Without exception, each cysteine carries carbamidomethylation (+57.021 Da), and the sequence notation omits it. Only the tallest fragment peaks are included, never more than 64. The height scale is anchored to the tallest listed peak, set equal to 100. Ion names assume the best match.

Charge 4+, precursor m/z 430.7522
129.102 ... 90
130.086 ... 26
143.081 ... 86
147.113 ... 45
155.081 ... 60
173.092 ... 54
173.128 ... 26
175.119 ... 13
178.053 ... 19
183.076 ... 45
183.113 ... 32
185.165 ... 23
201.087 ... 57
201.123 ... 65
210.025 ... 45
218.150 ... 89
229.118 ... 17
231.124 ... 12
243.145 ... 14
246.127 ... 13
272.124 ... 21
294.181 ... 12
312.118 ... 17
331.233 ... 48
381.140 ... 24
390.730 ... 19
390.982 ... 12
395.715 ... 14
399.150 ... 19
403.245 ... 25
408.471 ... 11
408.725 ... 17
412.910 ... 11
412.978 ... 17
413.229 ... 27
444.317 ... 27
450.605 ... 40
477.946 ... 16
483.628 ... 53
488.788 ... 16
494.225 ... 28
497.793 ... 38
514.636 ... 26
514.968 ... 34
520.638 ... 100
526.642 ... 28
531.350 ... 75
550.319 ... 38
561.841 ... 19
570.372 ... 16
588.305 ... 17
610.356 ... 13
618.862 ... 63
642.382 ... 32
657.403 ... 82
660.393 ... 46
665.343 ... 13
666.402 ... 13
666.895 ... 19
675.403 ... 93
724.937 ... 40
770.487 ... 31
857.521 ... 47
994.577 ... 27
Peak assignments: y1 +K 147.11, y5 570.37, y6 +S 657.40, y7 +L 770.49, y8 +S 857.52, y9 +H 994.58, y9 2+ 497.79, y10 2+ +K 561.84, y11 2+ +N 618.86, y11 3+ 412.91, y12 2+ +L 675.40, y12 3+ 450.61, y13 2+ +V 724.94, y13 3+ 483.63, y14 3+ +E 526.64, y15 3+ +A 550.32, b2 +AA 143.08, b3 +E 272.12, y1-H2O 129.10, y1-NH3 130.09, y9-H2O 2+ 488.79, y12-H2O 2+ 666.40, y12-NH3 2+ 666.90
Shortlist:
#1 AAEVLNKHSLSGRPLK, 99%
Modified residues: none; Calculated monoisotopic mass: 1718.9792 Da; Intensity explained: 43%; Cleavages seen: 12 of 15; Source protein: Heterogeneous nuclear ribonucleoprotein M (HNRNPM, P52272); Taxon: Homo sapiens; Precursor neutral mass: 1718.980 Da; Order taken from the database: G12-L15

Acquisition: Source species: Homo sapiens. The study examines how the E3 ubiquitin ligase SMURF2 regulates the RNA editing enzyme ADAR1p110 and its protein-protein interactions. Tagged ADAR1p110 or MYC-tagged proteins were immunoprecipitated from transduced HEK-293T cells and the co-purified proteins were identified by LC-MS/MS. Recorded for this sample: strain: HEK-293T; material: cells. Digestion enzyme: trypsin. The fragmentation method was HCD, and the measurements were made on Q Exactive.